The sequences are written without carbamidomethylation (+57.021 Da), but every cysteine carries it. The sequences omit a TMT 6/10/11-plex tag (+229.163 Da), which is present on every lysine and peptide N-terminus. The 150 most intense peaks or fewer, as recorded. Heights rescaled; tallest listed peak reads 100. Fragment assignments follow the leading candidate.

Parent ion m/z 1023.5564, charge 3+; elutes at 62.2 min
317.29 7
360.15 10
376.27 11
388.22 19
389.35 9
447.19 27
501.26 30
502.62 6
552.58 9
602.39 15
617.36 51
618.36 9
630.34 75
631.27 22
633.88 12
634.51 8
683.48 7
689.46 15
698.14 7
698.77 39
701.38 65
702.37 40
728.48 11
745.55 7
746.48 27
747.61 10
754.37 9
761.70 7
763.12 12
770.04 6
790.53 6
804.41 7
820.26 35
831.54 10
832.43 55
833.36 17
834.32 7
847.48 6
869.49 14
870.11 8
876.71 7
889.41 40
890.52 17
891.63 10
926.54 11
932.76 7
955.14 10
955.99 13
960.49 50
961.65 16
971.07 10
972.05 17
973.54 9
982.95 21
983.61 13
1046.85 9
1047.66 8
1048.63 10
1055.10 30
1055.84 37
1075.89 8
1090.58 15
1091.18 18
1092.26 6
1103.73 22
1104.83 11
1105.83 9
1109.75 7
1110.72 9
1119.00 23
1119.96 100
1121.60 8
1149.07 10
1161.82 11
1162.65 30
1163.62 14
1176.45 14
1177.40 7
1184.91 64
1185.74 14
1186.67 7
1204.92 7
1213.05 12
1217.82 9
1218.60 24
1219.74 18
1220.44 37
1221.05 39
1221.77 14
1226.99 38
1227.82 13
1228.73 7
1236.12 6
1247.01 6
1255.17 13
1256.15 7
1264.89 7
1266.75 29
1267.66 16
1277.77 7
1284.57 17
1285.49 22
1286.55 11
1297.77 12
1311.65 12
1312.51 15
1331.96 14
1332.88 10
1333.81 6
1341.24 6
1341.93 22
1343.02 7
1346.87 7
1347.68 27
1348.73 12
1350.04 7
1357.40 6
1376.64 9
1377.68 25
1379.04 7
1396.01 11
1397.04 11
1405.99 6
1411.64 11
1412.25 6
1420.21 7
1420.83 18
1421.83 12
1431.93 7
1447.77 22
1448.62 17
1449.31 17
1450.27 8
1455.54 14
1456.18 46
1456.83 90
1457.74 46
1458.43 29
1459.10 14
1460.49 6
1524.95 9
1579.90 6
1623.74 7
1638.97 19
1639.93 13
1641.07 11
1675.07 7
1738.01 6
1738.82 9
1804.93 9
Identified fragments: b(1) at 317.29, a(2) at 360.15, y(1) at 376.27, b(2) at 388.22, y(2) at 447.19, b(3) at 501.26, a(4) at 602.39, y(4) at 617.36, y(4) M+1 at 618.36, b(4) at 630.34, b(4) M+1 at 631.27, y(7)++ at 633.88, b(5) at 701.38, y(5) at 746.48, y(5) M+1 at 747.61, y(9)++ at 763.12, a(6) at 804.41, y(10)++ at 820.26, b(6) at 832.43, b(6) M+1 at 833.36, y(11)++ at 869.49, b(7) at 889.41, b(7) M+1 at 890.52, b(8) at 960.49, b(8) M+1 at 961.65, y(14)++ at 982.95, y(16)++ at 1055.10, y(17)++ at 1090.58, y(6) at 1103.73, y(6) M+1 at 1104.83, y(18)++ at 1119.00, y(19)++ at 1184.91, b(12) at 1218.60, b(12) M+1 at 1219.74, y(20)++ at 1220.44, b(20)++ at 1226.99, b(21)++ at 1255.17, y(7) at 1266.75, y(7) M+1 at 1267.66, y(21)++ at 1284.57, b(22)++ at 1311.65, y(22)++ at 1341.24, b(23)++ at 1347.68, y(23)++ at 1376.64, y(9) at 1524.95, y(10) at 1638.97, y(10) M+1 at 1639.93, y(11) at 1738.01
Plausible peptides:
1) SALEAMGASGGGIVNEEYKEGLAK - 99%
Formula: C125[13C]12H225N30[15N]3O43S
Calculated monoisotopic mass: 3067.6468 Da
Error: +0.2 ppm
Explained intensity: 44%
Backbone bonds with an ion: 20 of 23

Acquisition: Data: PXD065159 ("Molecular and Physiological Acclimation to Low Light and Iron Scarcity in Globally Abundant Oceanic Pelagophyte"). Species: Pelagomonas calceolata. The study examines how the marine pelagophyte Pelagomonas calceolata acclimates to combined iron and light limitation. Cultures grown at high or low light and iron replete, deplete, or iron-resupplied were sampled at day and night for TMT-labelled proteomics, pooled into five TMT 10-plex sets with internal reference channels and fractionated by high-pH chromatography. Sample conditions: strain: CCMP1756; material: cells; medium: Aquil synthetic seawater; mixed conditions: iron replete, deplete and resupply at high and low light, day and night, plus pooled reference; fraction: 10. The peptides come from proteins digested with trypsin. Instrument: LTQ Orbitrap Velos, CID. Expect fragment mass errors of up to 0.5 m/z.